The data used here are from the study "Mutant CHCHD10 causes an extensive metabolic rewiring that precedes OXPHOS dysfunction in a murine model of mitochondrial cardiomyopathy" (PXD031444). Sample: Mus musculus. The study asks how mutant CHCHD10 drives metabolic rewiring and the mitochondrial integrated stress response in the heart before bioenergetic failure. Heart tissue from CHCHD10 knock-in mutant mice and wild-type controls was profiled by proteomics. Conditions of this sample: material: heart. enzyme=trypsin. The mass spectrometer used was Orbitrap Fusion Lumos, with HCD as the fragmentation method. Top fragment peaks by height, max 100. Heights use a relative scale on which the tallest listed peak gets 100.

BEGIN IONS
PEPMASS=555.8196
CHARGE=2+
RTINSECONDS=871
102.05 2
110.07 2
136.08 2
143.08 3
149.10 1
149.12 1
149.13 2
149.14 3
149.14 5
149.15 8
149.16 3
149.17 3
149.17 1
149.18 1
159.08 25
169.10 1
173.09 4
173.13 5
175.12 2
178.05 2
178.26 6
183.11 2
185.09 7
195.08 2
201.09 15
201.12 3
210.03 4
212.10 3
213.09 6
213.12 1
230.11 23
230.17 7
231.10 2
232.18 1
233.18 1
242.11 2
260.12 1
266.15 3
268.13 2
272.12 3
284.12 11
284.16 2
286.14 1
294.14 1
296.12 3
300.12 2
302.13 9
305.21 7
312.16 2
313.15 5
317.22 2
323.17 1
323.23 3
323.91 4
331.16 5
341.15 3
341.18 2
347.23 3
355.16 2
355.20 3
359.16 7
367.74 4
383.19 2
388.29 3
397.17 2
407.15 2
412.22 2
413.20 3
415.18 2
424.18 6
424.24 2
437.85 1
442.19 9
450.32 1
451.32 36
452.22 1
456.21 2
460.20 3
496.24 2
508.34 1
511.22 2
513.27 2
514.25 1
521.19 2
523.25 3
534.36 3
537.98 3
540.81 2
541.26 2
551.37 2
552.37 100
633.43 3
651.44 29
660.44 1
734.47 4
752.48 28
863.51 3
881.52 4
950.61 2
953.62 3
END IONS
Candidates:
1. SAAETVTK[TMTpro] (prob. 99%)
Modifications: a TMTpro tag on K8 | Calculated mass: 1109.6253 Da | Precursor error: -0.6 ppm | Backbone bonds with an ion: 6 of 7 | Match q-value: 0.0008 | Measured neutral mass: 1109.625 Da
Peak assignments:
451.32 y1
552.37 y2
651.44 y3
752.48 y4
881.52 y5
159.08 b2
230.11 b3
359.16 b4
460.20 b5
534.36 y2-H2O
633.43 y3-H2O
734.47 y4-H2O
367.74 y4-H2O++
863.51 y5-H2O
212.10 b3-H2O
341.15 b4-H2O
442.19 b5-H2O
541.26 b6-H2O
331.16 a4
143.08 AA internal
173.09 AE-CO internal
173.13 TV-CO internal
183.11 TV-H2O internal
201.09 AE internal
201.12 TV internal
213.09 ET-H2O internal
231.10 ET internal
272.12 AAE internal
284.12 AET-H2O internal
302.13 AET internal
102.05 imm E
305.21 tag ion